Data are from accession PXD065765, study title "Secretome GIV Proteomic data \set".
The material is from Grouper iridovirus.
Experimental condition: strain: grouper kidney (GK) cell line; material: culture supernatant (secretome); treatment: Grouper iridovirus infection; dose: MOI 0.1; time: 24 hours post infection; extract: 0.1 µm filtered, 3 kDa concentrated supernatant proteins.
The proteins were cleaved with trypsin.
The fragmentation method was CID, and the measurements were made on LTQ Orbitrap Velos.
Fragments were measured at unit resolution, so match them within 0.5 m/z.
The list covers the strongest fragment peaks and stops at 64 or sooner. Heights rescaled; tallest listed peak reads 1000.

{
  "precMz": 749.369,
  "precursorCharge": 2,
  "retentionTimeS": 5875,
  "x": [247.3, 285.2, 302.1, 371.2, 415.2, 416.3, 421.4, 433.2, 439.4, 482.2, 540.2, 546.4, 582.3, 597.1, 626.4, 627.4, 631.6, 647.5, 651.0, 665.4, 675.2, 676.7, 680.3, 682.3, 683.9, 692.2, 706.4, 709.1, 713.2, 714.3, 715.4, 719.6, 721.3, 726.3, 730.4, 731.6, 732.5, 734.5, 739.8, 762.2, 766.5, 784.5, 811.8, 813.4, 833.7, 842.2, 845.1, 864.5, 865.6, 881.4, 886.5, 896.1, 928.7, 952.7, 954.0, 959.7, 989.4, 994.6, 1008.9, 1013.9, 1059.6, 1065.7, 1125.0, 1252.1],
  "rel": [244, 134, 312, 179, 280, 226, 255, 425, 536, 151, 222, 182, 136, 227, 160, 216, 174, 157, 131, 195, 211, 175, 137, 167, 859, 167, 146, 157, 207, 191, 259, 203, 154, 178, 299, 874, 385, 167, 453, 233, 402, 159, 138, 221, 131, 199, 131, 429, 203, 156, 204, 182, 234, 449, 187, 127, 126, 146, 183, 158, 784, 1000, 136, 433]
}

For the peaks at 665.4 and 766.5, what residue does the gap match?
Subtraction gives 101.1, which matches the residue mass of threonine (T) (101.0).

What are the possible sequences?
#1 KYFPETWIWDL - firm

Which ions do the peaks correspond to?
1065.7 → b8
683.9 → b10++
1059.6 → y8
439.4 → b3
433.2 → y3
766.5 → b6
732.5 → y5
421.4 → b3-H2O
247.3 → y2
665.4 → b5
546.4 → y4
647.5 → b5-H2O

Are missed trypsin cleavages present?
1 missed, following K1.

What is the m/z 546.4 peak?
The peak at m/z 546.4 is y4: the last 4 residues (IWDL), charge 1+.

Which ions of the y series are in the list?
y2, y3, y4, y5 and y8.

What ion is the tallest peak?
m/z 1065.7 is assigned as b8, that is, the first 8 residues (KYFPETWI), charge 1+.